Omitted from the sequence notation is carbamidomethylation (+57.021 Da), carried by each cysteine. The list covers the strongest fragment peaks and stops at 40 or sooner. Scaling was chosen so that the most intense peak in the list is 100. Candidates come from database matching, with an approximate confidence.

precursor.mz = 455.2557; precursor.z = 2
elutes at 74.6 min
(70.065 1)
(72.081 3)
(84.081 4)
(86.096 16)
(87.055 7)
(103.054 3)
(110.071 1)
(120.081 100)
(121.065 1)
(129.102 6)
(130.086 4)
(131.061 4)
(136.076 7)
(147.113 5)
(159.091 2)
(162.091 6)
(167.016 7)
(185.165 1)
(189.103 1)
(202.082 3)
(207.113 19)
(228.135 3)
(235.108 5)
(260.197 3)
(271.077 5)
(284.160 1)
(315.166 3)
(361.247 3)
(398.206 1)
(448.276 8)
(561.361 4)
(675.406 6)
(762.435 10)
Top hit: FSNISTLK (99%)
Elemental formula: C41H68N10O13 | Precursor error: +0.1 ppm | Intensity explained: 82% | Bonds covered: 7 of 7 | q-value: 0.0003 | Measured neutral mass: 908.497 Da | Order not shown by the fragments: none
Identified fragments:
84.081 → immonium K-NH3
86.096 → immonium L/I
87.055 → immonium N
120.081 → immonium F
129.102 → y1-H2O
130.086 → y1-NH3
147.113 → y1
202.082 → SN internal
207.113 → a2
228.135 → NI internal
235.108 → b2
260.197 → y2
315.166 → SNI internal
361.247 → y3
448.276 → y4
561.361 → y5
675.406 → y6
762.435 → y7

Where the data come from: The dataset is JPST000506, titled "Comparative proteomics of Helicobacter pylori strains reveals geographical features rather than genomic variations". Sample details: organism: Helicobacter pylori. Proteins were digested with trypsin.